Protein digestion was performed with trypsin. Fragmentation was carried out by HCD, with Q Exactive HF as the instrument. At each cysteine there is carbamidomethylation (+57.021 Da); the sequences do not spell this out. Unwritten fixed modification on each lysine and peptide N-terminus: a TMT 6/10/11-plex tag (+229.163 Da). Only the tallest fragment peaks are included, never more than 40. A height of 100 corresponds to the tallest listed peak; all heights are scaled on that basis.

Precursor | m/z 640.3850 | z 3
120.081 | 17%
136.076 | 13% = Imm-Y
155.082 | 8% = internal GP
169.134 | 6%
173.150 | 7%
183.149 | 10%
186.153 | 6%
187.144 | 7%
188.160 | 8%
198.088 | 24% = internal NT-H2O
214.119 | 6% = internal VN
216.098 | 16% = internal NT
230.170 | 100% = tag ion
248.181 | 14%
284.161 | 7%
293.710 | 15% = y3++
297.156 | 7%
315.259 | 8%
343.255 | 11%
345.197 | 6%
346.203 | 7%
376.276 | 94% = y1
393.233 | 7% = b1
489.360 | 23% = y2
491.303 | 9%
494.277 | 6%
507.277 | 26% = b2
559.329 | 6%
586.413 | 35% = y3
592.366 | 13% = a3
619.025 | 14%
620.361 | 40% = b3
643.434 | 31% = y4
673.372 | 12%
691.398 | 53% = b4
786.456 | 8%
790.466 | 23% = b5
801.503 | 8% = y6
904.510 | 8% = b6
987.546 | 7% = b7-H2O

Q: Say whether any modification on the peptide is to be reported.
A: No modification to report.

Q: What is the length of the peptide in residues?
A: A total of 14 residues.

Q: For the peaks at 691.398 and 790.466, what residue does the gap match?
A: A residue mass of 99.068, that of valine (V), matches the observed gap of 99.068.

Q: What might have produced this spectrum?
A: YNIAVNTISAGPLK (prob. 0.99)

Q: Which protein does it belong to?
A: Enoyl-ACP reductase (EMIHUDRAFT_462385, R1DPI9), residues 259 to 272.